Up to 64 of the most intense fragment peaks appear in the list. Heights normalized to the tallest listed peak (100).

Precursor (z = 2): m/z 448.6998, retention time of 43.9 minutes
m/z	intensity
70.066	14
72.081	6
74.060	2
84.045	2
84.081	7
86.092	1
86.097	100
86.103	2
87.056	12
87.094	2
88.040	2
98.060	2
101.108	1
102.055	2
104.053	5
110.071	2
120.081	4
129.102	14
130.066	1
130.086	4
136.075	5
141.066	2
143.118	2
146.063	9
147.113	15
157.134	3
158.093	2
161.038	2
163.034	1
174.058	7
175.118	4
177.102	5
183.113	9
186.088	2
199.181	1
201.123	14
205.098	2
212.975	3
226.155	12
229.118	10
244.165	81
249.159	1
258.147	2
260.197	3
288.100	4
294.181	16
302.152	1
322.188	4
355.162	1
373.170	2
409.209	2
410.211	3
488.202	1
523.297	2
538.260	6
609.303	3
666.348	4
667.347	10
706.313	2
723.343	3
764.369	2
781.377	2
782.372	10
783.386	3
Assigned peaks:
- 175.118: y1 +R
- 322.188: y2 +F
- 538.260: y4 +SE
- 609.303: y5 +A
- 723.343: y6 +N
- 174.058: b1 +[Acetyl]-M
- 288.100: b2 +N
- 158.093: y1-17
- 706.313: y6-17
- 146.063: a1
- 84.045: E-18 immonium
- 87.056: N immonium
- 102.055: E immonium
- 104.053: M immonium
- 120.081: F immonium
Interpretation: [Acetyl]-MNASEFR
Probability correct: 90%
Mods: acetylation on the N-terminus
Calculated mass: 895.3858 Da
Mass error: -0.8 ppm
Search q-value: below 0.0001
From protein: Aromatic-L-amino-acid decarboxylase (DDC, P27718)
Organism: Bos taurus
Neutral mass: 895.385 Da
Probably co-isolated: LDGSLDFK (2+), giving y1 147.113, b2 229.118, y2 294.181, b4 373.170, y3 409.209, y6 666.348, y7 781.377

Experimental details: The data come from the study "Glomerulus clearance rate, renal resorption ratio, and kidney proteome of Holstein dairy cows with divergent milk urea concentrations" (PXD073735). In terms of species, the sample is from Bos taurus. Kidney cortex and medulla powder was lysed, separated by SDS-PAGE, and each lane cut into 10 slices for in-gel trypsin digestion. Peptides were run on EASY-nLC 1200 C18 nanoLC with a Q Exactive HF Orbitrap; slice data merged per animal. The sample: strain: German Holstein; material: kidney cortex and medulla; medium: total mixed ration, 15% crude protein. Protease used: trypsin. Run on Q Exactive HF.